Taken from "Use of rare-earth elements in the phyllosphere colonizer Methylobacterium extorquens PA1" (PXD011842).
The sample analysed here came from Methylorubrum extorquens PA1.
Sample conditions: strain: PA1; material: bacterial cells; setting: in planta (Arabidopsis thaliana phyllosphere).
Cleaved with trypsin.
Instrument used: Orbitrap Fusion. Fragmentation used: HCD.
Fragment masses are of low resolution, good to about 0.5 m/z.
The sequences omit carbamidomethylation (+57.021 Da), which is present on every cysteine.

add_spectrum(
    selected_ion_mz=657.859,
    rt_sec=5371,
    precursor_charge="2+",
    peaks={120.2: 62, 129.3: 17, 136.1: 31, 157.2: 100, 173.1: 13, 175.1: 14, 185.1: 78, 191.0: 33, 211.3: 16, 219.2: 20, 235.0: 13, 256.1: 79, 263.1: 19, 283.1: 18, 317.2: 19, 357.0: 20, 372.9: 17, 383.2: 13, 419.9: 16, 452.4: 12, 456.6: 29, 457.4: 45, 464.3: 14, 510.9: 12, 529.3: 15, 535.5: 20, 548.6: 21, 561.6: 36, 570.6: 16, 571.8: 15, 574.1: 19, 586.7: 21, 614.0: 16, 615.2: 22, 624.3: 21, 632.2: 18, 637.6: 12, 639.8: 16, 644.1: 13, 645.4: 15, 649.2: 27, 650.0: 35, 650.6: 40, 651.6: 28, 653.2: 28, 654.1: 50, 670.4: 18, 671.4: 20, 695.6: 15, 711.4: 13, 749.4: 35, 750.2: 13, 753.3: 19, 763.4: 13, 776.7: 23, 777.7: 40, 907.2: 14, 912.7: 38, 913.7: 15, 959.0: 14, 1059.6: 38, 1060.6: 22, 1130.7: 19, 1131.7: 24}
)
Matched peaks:
immonium F	120.2
immonium Y	136.1
a2	157.2
b2	185.1
b3	256.1
y3	317.2
y4	464.3
y5	535.5
prec-H2O^2	649.2
y6	650.6
y7	749.4
y7 iso1	750.2
y8	912.7
y8 iso1	913.7
y9	1059.6
y9 iso1	1060.6
y10	1130.7
Ranked matches:
  ALAFYVDAFGLK (0.99)
Modifications: none
Formula: C65H95N13O16
Intensity explained: 41%
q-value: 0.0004
Observed mass: 1313.703 Da
Residues the ladder does not order: A1-L2, G10-K12